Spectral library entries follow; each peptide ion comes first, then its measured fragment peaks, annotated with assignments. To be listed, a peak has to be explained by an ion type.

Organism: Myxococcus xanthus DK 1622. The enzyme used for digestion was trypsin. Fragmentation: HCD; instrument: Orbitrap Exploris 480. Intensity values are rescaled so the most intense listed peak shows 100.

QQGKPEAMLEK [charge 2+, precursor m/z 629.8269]
257.125 | 6 b2
258.145 | 15 y2-18
276.156 | 15 y2
296.135 | 2 b3-18
298.141 | 2 int. PEA
389.241 | 10 y3
409.207 | 2 y7^2
424.229 | 6 b4-18
425.218 | 3 b4-17
429.184 | 2 int. PEAM
483.248 | 3 b9-18^2
520.280 | 3 y4
542.265 | 3 int. PEAML
547.765 | 4 b10-18^2
557.282 | 4 y10-17^2
565.797 | 3 y10^2
591.318 | 5 y5
620.822 | 84 parent-18^2
621.317 | 100 parent-17^2
671.310 | 4 int. PEAMLE
722.348 | 3 b7-17
817.413 | 46 y7
853.389 | 5 b8-17
965.484 | 4 b9-18
966.479 | 5 b9-17
1002.531 | 18 y9
1094.526 | 4 b10-18
1095.517 | 5 b10-17
1112.545 | 3 b10
1113.550 | 3 b10 isotope
Certainty: firm, 99%

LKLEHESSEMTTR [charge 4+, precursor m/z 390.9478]
259.139 | 7 y2-17
276.167 | 42 y2
377.215 | 100 y3
386.443 | 10 parent-18^4
386.698 | 7 parent-17^4
410.218 | 5 b7-18^2
453.738 | 17 b8-18^2
462.738 | 14 b8^2
490.245 | 19 y4-18
508.255 | 20 y4
518.262 | 17 b9-18^2
518.750 | 5 b9-17^2
527.263 | 23 b9^2
621.377 | 5 b5
811.372 | 5 y7
Certainty: firm, 99%

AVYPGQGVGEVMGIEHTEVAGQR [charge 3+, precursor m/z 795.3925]
261.126 | 2 int. YP
283.141 | 11 int. PGQ
286.142 | 1 int. VGE
318.147 | 2 int. YPG
334.176 | 6 b3
340.162 | 4 int. PGQG
360.198 | 5 y3
439.230 | 8 int. PGQGV
440.224 | 3 y8-18^2
446.205 | 2 int. YPGQ
449.230 | 8 y8^2
513.755 | 3 y9^2
530.306 | 5 y5
570.292 | 1 y10^2
598.806 | 5 y11^2
616.309 | 1 b6
659.346 | 7 y6
664.325 | 7 y12^2
684.339 | 100 y20^3
713.860 | 6 y13^2
738.692 | 47 y21^3
760.394 | 13 y7
778.379 | 5 y14^2
789.396 | 1 parent-18^3
797.887 | 2 y15-18^2
798.387 | 2 y15-17^2
806.891 | 23 y15^2
856.424 | 7 y16^2
876.421 | 2 y17-17^2
884.936 | 22 y17^2
897.452 | 8 y8
940.458 | 5 b10-18
948.965 | 4 y18^2
968.463 | 2 b19-18^2
977.477 | 16 b19^2
1016.993 | 3 y20-18^2
1017.495 | 6 y20-17^2
1026.006 | 68 y20^2
1107.537 | 8 y21^2
1139.583 | 2 y10
1196.604 | 9 y11
1327.642 | 7 y12
1426.711 | 4 y13
Certainty: firm, 99%

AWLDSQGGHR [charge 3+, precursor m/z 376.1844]
258.124 | 46 b2
269.130 | 12 y5-17^2
277.643 | 6 y5^2
316.150 | 5 int. LDS
321.160 | 46 y6^2
352.503 | 4 y9^3
369.201 | 13 y3
369.668 | 9 y7-18^2
370.163 | 10 y7-17^2
378.674 | 35 y7^2
409.198 | 4 y4-17
426.220 | 100 y4
426.707 | 10 y8-17^2
435.214 | 49 y8^2
519.743 | 10 y9-17^2
537.255 | 15 y5-17
554.283 | 22 y5
623.300 | 4 y6-18
624.282 | 11 y6-17
641.312 | 70 y6
738.325 | 5 y7-18
739.315 | 14 y7-17
756.339 | 65 y7
869.425 | 8 y8
Certainty: firm, 99%